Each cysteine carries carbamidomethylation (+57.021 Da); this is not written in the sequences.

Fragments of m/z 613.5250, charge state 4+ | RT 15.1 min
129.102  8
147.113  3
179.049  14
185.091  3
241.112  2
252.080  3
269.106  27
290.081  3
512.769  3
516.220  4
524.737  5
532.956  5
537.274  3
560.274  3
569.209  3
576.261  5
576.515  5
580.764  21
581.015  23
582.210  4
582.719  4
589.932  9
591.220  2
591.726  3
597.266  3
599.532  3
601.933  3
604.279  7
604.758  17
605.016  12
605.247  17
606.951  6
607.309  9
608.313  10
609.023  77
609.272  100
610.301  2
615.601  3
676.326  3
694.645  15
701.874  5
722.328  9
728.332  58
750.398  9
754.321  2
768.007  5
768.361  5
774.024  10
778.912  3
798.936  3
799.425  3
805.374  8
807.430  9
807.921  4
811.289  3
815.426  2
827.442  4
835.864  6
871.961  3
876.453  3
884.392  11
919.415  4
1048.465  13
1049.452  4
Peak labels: 537.274 = y4+, 608.313 = y5+ +A, 754.321 = y12++, 835.864 = y13++ +Y, 884.392 = y14++ +P, 589.932 = y14+++, 694.645 = y17+++ +GEK, 728.332 = y18+++ +T, 774.024 = y19+++ +H, 580.764 = y19++++, 269.106 = b2+ +MH, 241.112 = a2+, 609.023 = prec-H2O++++, 609.272 = prec-NH3++++, 290.081 = int EC, 581.015 = y19++++ 13C
Assignment: MHTGEKPYECHQCGKAFSQR
Confidence: fairly high
Next best: none
Molecular formula: C102H155N33O32S3
Precursor error: +1.3 ppm
Matched intensity: 59%
Residues whose order the peaks leave open: G4-K6, E9-K15, F17-R20

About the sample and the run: Recorded for this sample: run type: standard. Precursors were fragmented using HCD. No biological sample was used; the peptides were synthesised.